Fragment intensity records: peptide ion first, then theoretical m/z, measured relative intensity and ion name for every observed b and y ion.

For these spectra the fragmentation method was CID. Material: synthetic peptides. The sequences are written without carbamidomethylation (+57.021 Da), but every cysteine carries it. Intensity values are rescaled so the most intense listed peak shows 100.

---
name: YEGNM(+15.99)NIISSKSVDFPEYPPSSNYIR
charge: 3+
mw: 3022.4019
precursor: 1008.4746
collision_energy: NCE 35
mz: [467.243, 548.775, 565.309, 611.213, 652.341, 661.822, 720.345, 725.256, 735.357, 739.373, 777.859, 836.426, 838.340, 842.404, 851.393, 885.920, 899.919, 933.479, 949.968, 951.424, 964.441, 993.484, 1037.000, 1038.456, 1045.972, 1093.542, 1094.499, 1096.542, 1125.488, 1150.084, 1207.105, 1225.585, 1253.583, 1280.623, 1322.638, 1340.615, 1366.155, 1368.610, 1425.152, 1439.683, 1469.706, 1554.710, 1584.733, 1683.801, 1701.779]
RelativeIntensity: [16, 4, 1, 1, 4, 20, 1, 1, 12, 3, 7, 15, 8, 5, 6, 2, 3, 100, 3, 9, 8, 6, 21, 11, 18, 19, 6, 16, 1, 1, 6, 6, 4, 2, 31, 3, 10, 1, 1, 2, 7, 5, 3, 1, 9]
ann: ["y8++", "y9++", "y4", "b5", "y5", "y11++", "b13++", "b6", "y12++", "y6", "b14++", "y7", "b7", "y14++", "b15++", "y15++", "b16++", "y8", "y16++", "b8", "b17++", "y17++", "y18++", "b9", "b18++", "y19++", "b19++", "y9", "b10", "y20++", "y21++", "y10", "b11", "y22++", "y11", "b12", "y24++", "b24++", "b25++", "b13", "y12", "b14", "y13", "y14", "b15"]

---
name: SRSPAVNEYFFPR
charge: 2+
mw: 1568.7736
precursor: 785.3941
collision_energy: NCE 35
mz: [244.140, 272.172, 331.172, 419.240, 421.212, 499.262, 502.743, 566.309, 571.785, 576.278, 598.331, 620.311, 649.812, 663.828, 698.338, 712.374, 729.372, 741.878, 841.416, 858.414, 972.457, 1004.480, 1071.526, 1142.563, 1151.548, 1239.616, 1298.616, 1326.648, 1395.669]
RelativeIntensity: [13, 12, 13, 12, 2, 4, 2, 15, 1, 4, 8, 20, 2, 7, 2, 12, 100, 9, 73, 17, 53, 17, 28, 11, 34, 78, 55, 71, 9]
ann: ["b2", "y2", "b3", "y3", "b8++", "b5", "b9++", "y4", "y9++", "b10++", "b6", "y10++", "b11++", "y11++", "b12++", "b7", "y5", "y12++", "b8", "y6", "y7", "b9", "y8", "y9", "b10", "y10", "b11", "y11", "b12"]

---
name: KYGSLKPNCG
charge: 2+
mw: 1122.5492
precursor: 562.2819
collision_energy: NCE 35
mz: [236.070, 275.155, 292.166, 349.187, 387.729, 388.192, 436.219, 444.751, 447.166, 498.234, 524.766, 549.303, 575.261, 677.398, 688.345, 775.377, 832.398, 888.494, 995.461]
RelativeIntensity: [5, 7, 15, 4, 1, 2, 8, 3, 72, 9, 93, 44, 14, 61, 9, 5, 74, 6, 100]
ann: ["y2", "b5++", "b2", "b3", "b7++", "y7++", "b4", "b8++", "y4", "y9++", "b9++", "b5", "y5", "b6", "y6", "y7", "y8", "b8", "y9"]

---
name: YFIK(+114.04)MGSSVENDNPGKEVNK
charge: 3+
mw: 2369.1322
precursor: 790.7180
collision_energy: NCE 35
mz: [261.156, 311.139, 360.224, 386.222, 424.223, 443.243, 471.231, 489.267, 500.757, 557.778, 617.362, 622.299, 666.361, 671.833, 674.383, 685.824, 715.350, 743.338, 758.866, 771.436, 797.401, 800.359, 852.896, 885.479, 941.455, 973.965, 1000.506, 1005.965, 1028.487, 1030.507, 1055.499, 1104.042, 1112.521, 1114.549, 1127.555, 1243.591, 1256.598, 1485.668]
RelativeIntensity: [4, 38, 7, 9, 9, 13, 4, 9, 2, 11, 4, 9, 31, 9, 7, 4, 22, 7, 20, 33, 7, 2, 100, 18, 7, 91, 7, 9, 4, 53, 9, 7, 7, 9, 2, 4, 4, 2]
ann: ["y2", "b2", "y3", "y7++", "b3", "y8++", "b7++", "y4", "y9++", "y10++", "y5", "y11++", "b4", "y12++", "y6", "b11++", "y13++", "b12++", "y14++", "y7", "b5", "b13++", "y16++", "y8", "b7", "y17++", "y9", "b17++", "b8", "y18++", "b18++", "y19++", "b19++", "y10", "b9", "y11", "b10", "b12"]

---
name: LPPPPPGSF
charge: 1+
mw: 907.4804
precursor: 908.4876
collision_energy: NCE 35
mz: [407.193, 504.245, 601.298, 698.351, 743.409, 795.404]
RelativeIntensity: [1, 23, 9, 100, 1, 9]
ann: ["y4", "y5", "y6", "y7", "b8", "y8"]

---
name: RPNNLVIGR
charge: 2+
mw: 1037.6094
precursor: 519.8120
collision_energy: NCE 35
mz: [175.119, 232.140, 241.627, 254.161, 298.169, 345.224, 347.703, 368.204, 404.245, 432.756, 441.761, 444.293, 482.247, 557.377, 595.331, 671.420, 694.399, 785.463, 807.484, 864.505, 882.516]
RelativeIntensity: [24, 10, 1, 10, 3, 13, 4, 4, 3, 10, 35, 16, 20, 15, 21, 16, 83, 19, 54, 52, 100]
ann: ["y1", "y2", "b4++", "b2", "b5++", "y3", "b6++", "b3", "b7++", "b8++", "y8++", "y4", "b4", "y5", "b5", "y6", "b6", "y7", "b7", "b8", "y8"]

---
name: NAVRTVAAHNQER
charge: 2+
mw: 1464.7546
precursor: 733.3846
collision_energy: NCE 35
mz: [285.156, 304.162, 413.202, 432.220, 441.257, 460.757, 513.260, 517.778, 542.305, 546.263, 581.807, 591.310, 640.845, 641.373, 646.329, 676.363, 683.322, 712.410, 754.359, 783.447, 825.396, 920.506, 924.465, 1025.512, 1034.549, 1162.608, 1291.650]
RelativeIntensity: [11, 2, 4, 11, 28, 2, 5, 32, 6, 20, 36, 6, 16, 16, 40, 25, 30, 44, 33, 43, 51, 40, 47, 100, 12, 1, 65]
ann: ["b3", "y2", "y7++", "y3", "b4", "b9++", "y9++", "b10++", "b5", "y4", "b11++", "y10++", "y11++", "b6", "b12++", "y12++", "y5", "b7", "y6", "b8", "y7", "b9", "y8", "y9", "b10", "b11", "b12"]

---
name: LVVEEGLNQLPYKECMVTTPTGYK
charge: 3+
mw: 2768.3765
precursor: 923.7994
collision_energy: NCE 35
mz: [441.271, 565.298, 570.313, 627.335, 666.346, 707.839, 740.419, 767.393, 789.371, 806.933, 837.897, 854.462, 866.462, 886.948, 894.439, 952.468, 958.468, 982.520, 997.502, 1002.002, 1015.490, 1052.526, 1072.032, 1095.604, 1100.542, 1103.050, 1157.533, 1165.064, 1229.585, 1230.611, 1279.119, 1286.576, 1328.653, 1355.721]
RelativeIntensity: [2, 11, 3, 1, 12, 11, 4, 26, 4, 3, 100, 2, 18, 7, 22, 5, 8, 8, 11, 10, 20, 8, 7, 31, 31, 3, 7, 24, 26, 11, 42, 4, 1, 3]
ann: ["b4", "y5", "b5", "b6", "y6", "y12++", "b7", "y7", "y13++", "b14++", "y14++", "b8", "y8", "b15++", "y15++", "b16++", "y16++", "b9", "y9", "b17++", "y17++", "b18++", "y18++", "b10", "y19++", "b19++", "y10", "y20++", "y21++", "b22++", "y22++", "y11", "y23++", "b12"]